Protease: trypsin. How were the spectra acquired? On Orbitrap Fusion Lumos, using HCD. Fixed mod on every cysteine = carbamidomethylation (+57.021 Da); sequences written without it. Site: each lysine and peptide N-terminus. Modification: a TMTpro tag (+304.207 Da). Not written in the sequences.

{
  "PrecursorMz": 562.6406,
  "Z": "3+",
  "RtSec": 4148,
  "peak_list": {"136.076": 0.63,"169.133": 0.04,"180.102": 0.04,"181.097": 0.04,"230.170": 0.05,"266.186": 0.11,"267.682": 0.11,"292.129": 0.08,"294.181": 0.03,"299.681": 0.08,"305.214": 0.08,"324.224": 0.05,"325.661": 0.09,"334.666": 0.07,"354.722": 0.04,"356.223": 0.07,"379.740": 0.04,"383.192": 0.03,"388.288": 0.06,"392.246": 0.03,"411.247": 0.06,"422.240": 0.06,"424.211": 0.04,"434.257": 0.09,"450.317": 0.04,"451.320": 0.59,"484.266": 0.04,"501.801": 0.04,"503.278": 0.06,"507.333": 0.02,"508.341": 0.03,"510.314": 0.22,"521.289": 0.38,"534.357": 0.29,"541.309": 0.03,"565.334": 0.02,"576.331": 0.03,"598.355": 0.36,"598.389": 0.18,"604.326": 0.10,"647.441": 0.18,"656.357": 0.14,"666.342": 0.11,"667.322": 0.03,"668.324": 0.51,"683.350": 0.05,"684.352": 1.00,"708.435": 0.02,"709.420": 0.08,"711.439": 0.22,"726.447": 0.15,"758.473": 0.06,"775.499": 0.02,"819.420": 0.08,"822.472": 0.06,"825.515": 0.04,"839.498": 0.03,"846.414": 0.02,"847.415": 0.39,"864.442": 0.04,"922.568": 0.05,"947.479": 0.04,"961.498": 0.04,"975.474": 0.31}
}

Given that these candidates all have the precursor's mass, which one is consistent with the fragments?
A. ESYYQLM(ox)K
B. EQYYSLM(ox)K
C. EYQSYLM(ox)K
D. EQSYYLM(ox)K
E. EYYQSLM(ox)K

A, which is ESYYQLM(ox)K. Matched fragment ions of the b and y series: 11 for A, 7 for B, 7 for C, 7 for D and 7 for E.

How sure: 99%
Peak assignments:
y1+: 451.320
y2+: 598.355
y2++: 299.681
y3+: 711.439
y3++: 356.223
y4+: 839.498
b1+: 434.257
b2+: 521.289
b3+: 684.352
b4+: 847.415
b5+: 975.474
y2-CH4SO+: 534.357
y2-CH4SO++: 267.682
y3-CH4SO+: 647.441
y3-CH4SO++: 324.224
y4-CH4SO+: 775.499
y4-NH3+: 822.472
b2-H2O+: 503.278
b3-H2O+: 666.342
a3+: 656.357
a4+: 819.420
a5+: 947.479
prec-CH4SO+++: 541.309
int(YQ): 292.129
immonium Y: 136.076
tag ion: 305.214
Apparently also in the isolation window: SEM(ox)PPVQFK (3+, m/z 562.98): y2+ 598.389, b3+ 668.324, y3+ 726.447, y4+ 825.515, y5+ 922.568, b6+ 961.498